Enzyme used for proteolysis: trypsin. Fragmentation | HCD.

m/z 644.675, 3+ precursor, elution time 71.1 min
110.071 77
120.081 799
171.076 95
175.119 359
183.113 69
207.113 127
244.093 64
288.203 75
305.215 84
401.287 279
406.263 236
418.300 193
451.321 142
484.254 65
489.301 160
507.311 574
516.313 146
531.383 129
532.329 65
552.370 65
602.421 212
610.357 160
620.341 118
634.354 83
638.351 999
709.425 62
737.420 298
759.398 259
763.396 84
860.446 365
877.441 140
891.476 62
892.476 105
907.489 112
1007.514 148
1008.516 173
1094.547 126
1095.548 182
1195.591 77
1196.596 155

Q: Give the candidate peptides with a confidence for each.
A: [TMTpro]-TTMVTSFTNEDLLR - very strong, 99%

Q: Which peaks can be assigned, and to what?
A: imm. F 120.081, y_1 175.119, int NE 244.093, y_2 288.203, cleaved tag 305.215, y_3 401.287, b_1 406.263, b_2-H2O 489.301, b_2 507.311, y_4 516.313, a_3 610.357, b_3-H2O 620.341, b_3 638.351, a_4 709.425, b_4 737.420, y_6 759.398, y_7 860.446, b_6-H2O 907.489, y_8 1007.514, y_8 13C 1008.516, y_9 1094.547, y_10 1195.591